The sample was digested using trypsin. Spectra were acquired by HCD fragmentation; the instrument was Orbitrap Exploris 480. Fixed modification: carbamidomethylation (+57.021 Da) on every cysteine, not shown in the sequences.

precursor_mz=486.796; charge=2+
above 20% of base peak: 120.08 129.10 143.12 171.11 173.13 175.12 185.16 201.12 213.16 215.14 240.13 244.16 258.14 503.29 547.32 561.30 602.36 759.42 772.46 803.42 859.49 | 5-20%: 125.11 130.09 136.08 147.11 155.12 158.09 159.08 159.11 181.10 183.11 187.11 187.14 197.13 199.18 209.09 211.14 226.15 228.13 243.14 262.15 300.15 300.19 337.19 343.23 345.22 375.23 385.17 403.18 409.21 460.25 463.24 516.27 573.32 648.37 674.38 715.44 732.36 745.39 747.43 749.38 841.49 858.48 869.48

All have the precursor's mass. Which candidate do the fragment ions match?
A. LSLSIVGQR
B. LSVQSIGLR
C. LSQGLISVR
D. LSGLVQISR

D: LSGLVQISR.

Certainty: 99%
Interpreted peaks:
  175.12 y1
  262.15 y2
  375.23 y3
  503.29 y4
  602.36 y5
  715.44 y6
  772.46 y7
  859.49 y8
  201.12 b2
  258.14 b3
  158.09 y1-NH3
  243.14 y4-H2O++
  841.49 y8-H2O
  183.11 b2-H2O
  240.13 b3-H2O
  173.13 a2